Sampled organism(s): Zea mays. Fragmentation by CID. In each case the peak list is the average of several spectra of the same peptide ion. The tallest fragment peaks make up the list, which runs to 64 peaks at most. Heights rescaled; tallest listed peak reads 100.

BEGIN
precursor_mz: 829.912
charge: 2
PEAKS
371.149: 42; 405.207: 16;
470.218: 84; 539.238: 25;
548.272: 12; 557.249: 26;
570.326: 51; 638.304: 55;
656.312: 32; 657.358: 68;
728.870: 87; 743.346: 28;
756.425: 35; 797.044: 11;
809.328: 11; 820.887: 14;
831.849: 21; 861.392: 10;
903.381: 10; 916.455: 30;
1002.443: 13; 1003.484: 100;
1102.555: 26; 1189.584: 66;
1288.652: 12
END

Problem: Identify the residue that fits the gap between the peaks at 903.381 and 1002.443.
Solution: They sit 99.062 apart, and that matches valine (V) (residue mass 99.068).

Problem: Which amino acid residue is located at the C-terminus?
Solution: Arginine, i.e. R.

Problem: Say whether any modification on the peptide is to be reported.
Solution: Yes, it is modified: carbamidomethylation on C9.

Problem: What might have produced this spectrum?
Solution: SDPAVSVSC(+57.02)VSPAVQR
Estimated confidence: 0.99
Other candidates: none

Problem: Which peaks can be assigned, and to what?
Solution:
y9	1003.484
y14^2	728.870
b5	470.218
y6	657.358
y11	1189.584
b7-H2O	638.304
y5	570.326
b4	371.149
y7	756.425
b7	656.312
y8	916.455
b8	743.346
y10	1102.555
b6	557.249
b6-H2O	539.238
precursor-H2O^2	820.887
b10	1002.443
y12	1288.652
b9	903.381

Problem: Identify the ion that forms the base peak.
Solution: For m/z 1003.484, the assignment is y9: the last 9 residues (SCVSPAVQR), charge 1+.

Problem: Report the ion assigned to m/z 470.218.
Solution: It is b5 at m/z 470.218: the first 5 residues (SDPAV), charge 1+.